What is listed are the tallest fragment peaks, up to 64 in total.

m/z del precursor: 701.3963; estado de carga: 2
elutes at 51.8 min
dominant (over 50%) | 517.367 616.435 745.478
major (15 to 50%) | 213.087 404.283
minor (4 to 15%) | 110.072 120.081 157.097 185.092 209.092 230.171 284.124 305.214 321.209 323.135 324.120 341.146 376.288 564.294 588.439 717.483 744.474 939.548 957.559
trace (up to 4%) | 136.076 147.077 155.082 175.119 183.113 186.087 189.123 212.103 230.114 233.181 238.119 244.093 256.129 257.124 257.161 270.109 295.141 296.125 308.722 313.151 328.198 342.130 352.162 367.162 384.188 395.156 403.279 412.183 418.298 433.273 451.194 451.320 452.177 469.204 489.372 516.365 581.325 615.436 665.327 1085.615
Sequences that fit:
  (+304.21)-VLVEPDAGAGVA - 99%
Modified residues: a TMTpro tag on the N-terminus
Formula: C56[13C]7H105N13[15N]2O20
Monoisotopic mass: 1400.7836 Da
Error: -3.9 ppm
Explained intensity: 78%
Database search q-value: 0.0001
From protein: Enoyl-CoA delta isomerase 1, mitochondrial (ECI1, P42126)
Location: 47-58
Species: Homo sapiens
Specificity: one end was not made by the enzyme
Order not shown by the fragments: P5-D6, A7-G8, A9-G10, V11-A12
What each peak is:
ion	m/z
b4+	745.478
b3+	616.435
b2+	517.367
internal-PD	213.087
b1+	404.283
internal-PDA	284.124
internal-PDAG	341.146
b6+	957.559
tag ion	305.214
a1+	376.288
internal-GV	157.097
internal-EPD-H2O	324.120
b6-H2O+	939.548
internal-PD-CO	185.092
a4+	717.483
a3+	588.439
y2+	189.123
internal-GAG	186.087
a2+	489.372
b8+	1085.615
internal-DAG	244.093
internal-PDAGAG	469.204
internal-AGAG	257.124
internal-PDAGA	412.183
internal-EPD	342.130

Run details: Material from Homo sapiens was analysed. Sample conditions: strain: LNCaP; material: nuclear lysate. The protease used was trypsin. Instrument: Orbitrap Exploris 480 (fragmentation by HCD).